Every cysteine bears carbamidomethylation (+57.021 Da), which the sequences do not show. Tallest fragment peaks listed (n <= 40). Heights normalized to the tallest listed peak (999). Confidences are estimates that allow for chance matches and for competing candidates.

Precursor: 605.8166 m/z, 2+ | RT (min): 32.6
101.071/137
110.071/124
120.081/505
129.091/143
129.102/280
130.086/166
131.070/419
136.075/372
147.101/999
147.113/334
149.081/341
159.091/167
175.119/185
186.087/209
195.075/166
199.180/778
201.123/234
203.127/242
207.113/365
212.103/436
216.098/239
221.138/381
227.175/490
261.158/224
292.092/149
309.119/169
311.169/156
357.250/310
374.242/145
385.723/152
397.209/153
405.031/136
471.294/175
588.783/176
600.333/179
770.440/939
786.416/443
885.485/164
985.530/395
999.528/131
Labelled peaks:
* 147.113 = y1 +K
* 357.250 = y3 +PL
* 471.294 = y4 +N
* 600.333 = y5 +E
* 786.416 = y6 +W
* 885.485 = y7 +V
* 999.528 = y8 +N
* 212.103 = b2 +NP
* 129.102 = y1-H2O
* 130.086 = y1-NH3
* 195.075 = b2-NH3
* 309.119 = b3-NH3
* 159.091 = imm. W
Leading candidate: NPNVWENPLK, probability 99%
PTMs: none; Elemental formula: C55H83N15O16; Matched intensity: 26%; Neutral mass: 1209.619 Da; Residues the ladder does not order: N1-P2, P8-L9
Likely co-fragmented peptide: ILSQPLADIGGK, 2+, precursor 606.36. Ions: b2 227.175, y3 261.158, y4 374.242, y8 770.440, y10 985.530

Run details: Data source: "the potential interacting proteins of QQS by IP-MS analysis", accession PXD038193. Organism(s): Arabidopsis thaliana. Experimental condition: material: anthers; time: flower stage 12-15; genotype: wild type; extract: anti-FLAG immunoprecipitation. Cleavage enzyme: trypsin. Precursors were fragmented using HCD; instrument: LTQ.